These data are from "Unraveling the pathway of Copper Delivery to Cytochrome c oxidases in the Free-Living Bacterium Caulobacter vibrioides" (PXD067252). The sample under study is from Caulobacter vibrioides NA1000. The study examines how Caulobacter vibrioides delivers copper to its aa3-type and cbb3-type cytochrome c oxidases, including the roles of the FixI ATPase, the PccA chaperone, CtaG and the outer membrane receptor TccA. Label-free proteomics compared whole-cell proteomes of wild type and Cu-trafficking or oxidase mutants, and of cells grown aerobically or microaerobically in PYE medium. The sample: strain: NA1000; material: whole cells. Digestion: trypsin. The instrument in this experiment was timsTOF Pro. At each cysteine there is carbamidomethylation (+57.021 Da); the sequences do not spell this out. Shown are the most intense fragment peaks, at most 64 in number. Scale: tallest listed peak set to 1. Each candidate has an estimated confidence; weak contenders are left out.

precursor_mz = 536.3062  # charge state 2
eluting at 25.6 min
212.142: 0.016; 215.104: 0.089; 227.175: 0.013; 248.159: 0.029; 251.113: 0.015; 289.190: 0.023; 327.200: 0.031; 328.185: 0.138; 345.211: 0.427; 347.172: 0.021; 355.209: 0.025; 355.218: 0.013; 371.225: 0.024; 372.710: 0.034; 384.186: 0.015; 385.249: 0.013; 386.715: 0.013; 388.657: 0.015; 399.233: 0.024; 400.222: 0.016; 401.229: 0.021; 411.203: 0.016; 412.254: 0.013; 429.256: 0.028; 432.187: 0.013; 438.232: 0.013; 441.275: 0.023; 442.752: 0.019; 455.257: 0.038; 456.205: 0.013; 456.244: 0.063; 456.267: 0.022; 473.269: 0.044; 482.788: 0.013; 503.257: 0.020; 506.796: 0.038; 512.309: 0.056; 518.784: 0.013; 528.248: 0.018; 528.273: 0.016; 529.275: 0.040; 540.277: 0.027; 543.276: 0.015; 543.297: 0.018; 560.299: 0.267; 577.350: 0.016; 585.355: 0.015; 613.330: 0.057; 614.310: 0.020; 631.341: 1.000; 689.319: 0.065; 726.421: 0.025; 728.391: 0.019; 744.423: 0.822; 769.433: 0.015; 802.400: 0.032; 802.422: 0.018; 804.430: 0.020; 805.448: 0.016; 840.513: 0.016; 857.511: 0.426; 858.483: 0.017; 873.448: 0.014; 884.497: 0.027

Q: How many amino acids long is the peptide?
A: The peptide has 10 residues.

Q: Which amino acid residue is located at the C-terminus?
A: K (lysine).

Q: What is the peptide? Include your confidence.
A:
1. DVILASQPTK (firm, 99%)

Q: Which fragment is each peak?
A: y2 +TK 248.159; y3 +P 345.211; y4 +Q 473.269; y5 +S 560.299; y6 +A 631.341; y7 +L 744.423; y7^2 372.710; y8 +I 857.511; y8^2 429.256; b2 +DV 215.104; b3 +I 328.185; b4 +L 441.275; b5 +A 512.309; y3-H2O 327.200; y4-H2O 455.257; y4-NH3 456.244; y5-NH3 543.276; y6-H2O 613.330; y6-NH3 614.310; y7-H2O 726.421; internal-IL 227.175; internal-ASQP 384.186

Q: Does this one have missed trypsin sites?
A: It has none.